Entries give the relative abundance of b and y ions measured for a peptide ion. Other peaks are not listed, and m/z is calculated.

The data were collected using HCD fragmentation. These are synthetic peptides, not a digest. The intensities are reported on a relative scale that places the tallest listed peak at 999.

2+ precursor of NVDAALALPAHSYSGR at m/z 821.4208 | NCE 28
214.119|140 [b2]  319.172|20 [y3]  329.146|120 [b3]  400.183|150 [b4]  437.712|40 [y8(2+)]
471.220|220 [b5]  482.236|20 [y4]  494.254|30 [y9(2+)]  529.773|20 [y10(2+)]  569.268|60 [y5]
584.304|140 [b6]  586.315|40 [y11(2+)]  621.833|30 [y12(2+)]  655.341|200 [b7]  657.352|60 [y13(2+)]
706.327|50 [y6]  714.865|100 [y14(2+)]  768.425|70 [b8]  777.364|30 [y7]  874.417|999 [y8]
987.501|290 [y9]  1058.538|380 [y10]  1073.574|10 [b11]  1171.622|190 [y11]  1242.659|110 [y12]
1313.696|40 [y13]  1428.723|70 [y14]

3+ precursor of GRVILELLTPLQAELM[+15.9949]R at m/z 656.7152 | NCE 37
175.119|106 [y1]  214.130|21 [b2]  313.198|11 [b3]  322.154|21 [y2]  334.708|42 [b6(2+)]
391.250|42 [b7(2+)]  426.282|42 [b4]  435.238|74 [y3]  438.734|11 [y7(2+)]  487.260|170 [y8(2+)]
498.316|64 [b9(2+)]  539.366|106 [b5]  564.281|85 [y4]  635.318|287 [y5]  668.409|935 [b6]
763.377|298 [y6]  781.493|999 [b7]  876.461|138 [y7]  894.577|425 [b8]  973.514|372 [y8]
995.625|276 [b9]  1074.561|53 [y9]  1205.762|21 [b11]

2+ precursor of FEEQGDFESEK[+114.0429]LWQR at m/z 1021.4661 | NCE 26
175.119|330 [y1]  277.118|440 [b2]  303.178|480 [y2]  406.161|240 [b3]  489.257|919 [y3]
534.219|310 [b4]  591.241|100 [b5]  602.341|579 [y4]  706.268|320 [b6]  726.349|20 [y10(2+)]
754.860|130 [y11(2+)]  818.889|340 [y12(2+)]  844.479|400 [y5]  853.336|130 [b7]  883.411|719 [y13(2+)]
947.932|160 [y14(2+)]  973.521|310 [y6]  982.379|260 [b8]  1060.553|999 [y7]  1069.411|60 [b9]
1189.596|579 [y8]  1198.453|70 [b10]  1336.664|539 [y9]  1440.591|150 [b11]  1451.691|240 [y10]
1508.713|739 [y11]  1553.675|190 [b12]  1636.771|110 [y12]  1739.755|50 [b13]  1765.814|40 [y13]
1867.813|30 [b14]

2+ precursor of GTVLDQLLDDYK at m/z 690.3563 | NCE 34
147.113|391 [y1]  159.076|152 [b2]  258.145|315 [b3]  310.176|369 [y2]  371.229|109 [b4]
425.203|195 [y3]  540.230|326 [y4]  653.314|500 [y5]  766.398|271 [y6]  894.457|293 [y7]
1009.484|999 [y8]  1122.568|815 [y9]

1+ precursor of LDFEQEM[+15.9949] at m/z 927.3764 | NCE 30
166.053|999 [y1]  229.118|687 [b2]  295.096|500 [y2]  376.187|759 [b3]  423.154|385 [y3]
505.229|541 [b4]  633.288|229 [b5]  699.265|135 [y5]  762.330|166 [b6]

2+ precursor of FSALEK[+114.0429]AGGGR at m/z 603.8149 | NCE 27
175.119|40 [y1]  232.140|40 [y2]  235.108|170 [b2]  289.162|80 [y3]  306.145|260 [b3]
330.183|40 [y6(2+)]  346.183|390 [y4]  394.704|90 [y7(2+)]  417.220|519 [y5]  419.229|130 [b4]
451.246|360 [y8(2+)]  486.765|529 [y9(2+)]  530.281|390 [y10(2+)]  548.271|90 [b5]  659.358|599 [y6]
788.401|999 [y7]  790.409|140 [b6]  861.446|130 [b7]  901.485|519 [y8]  918.468|30 [b8]
972.522|430 [y9]  975.489|20 [b9]  1059.554|120 [y10]

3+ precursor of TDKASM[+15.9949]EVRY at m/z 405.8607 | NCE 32
182.081|120 [y1]  217.082|140 [b2]  338.182|420 [y2]  345.177|40 [b3]  357.168|30 [y5(2+)]
416.214|70 [b4]  437.251|859 [y3]  500.250|330 [y8(2+)]  503.246|130 [b5]  517.750|20 [b9(2+)]
557.763|430 [y9(2+)]  566.293|999 [y4]  713.329|130 [y5]  800.361|410 [y6]  871.398|609 [y7]

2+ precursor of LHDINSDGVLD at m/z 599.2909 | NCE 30
134.045|40 [y1]  247.129|739 [y2]  251.150|80 [b2]  340.672|10 [b6(2+)]  366.177|100 [b3]
398.185|30 [b7(2+)]  426.696|70 [b8(2+)]  476.230|20 [b9(2+)]  479.261|90 [b4]  593.304|110 [b5]
680.336|40 [b6]  795.363|80 [b7]  852.385|629 [b8]  951.453|999 [b9]

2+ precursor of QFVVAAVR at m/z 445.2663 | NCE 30
175.119|210 [y1]  258.169|30 [y5(2+)]  274.187|50 [y2]  276.134|110 [b2]  345.224|230 [y3]
375.203|50 [b3]  416.262|919 [y4]  515.330|999 [y5]  614.398|909 [y6]  761.467|110 [y7]

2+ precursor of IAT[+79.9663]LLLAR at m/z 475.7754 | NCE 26
175.119|80 [y1]  185.128|450 [b2]  246.156|150 [y2]  293.208|40 [y5(2+)]  359.240|470 [y3]
366.142|180 [b3]  419.233|50 [y7(2+)]  472.324|999 [y4]  479.227|40 [b4]  585.408|410 [y5]
766.422|240 [y6]  837.459|340 [y7]

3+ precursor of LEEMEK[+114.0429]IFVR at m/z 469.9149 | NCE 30
175.119|250 [y1]  243.134|310 [b2]  267.674|10 [y4(2+)]  274.187|230 [y2]  372.177|170 [b3]
388.742|80 [y5(2+)]  421.256|999 [y3]  453.264|40 [y6(2+)]  503.217|70 [b4]  518.784|100 [y7(2+)]
534.340|629 [y4]  583.305|30 [y8(2+)]  632.260|60 [b5]  776.478|140 [y5]  874.398|50 [b6]
905.520|140 [y6]  1036.561|60 [y7]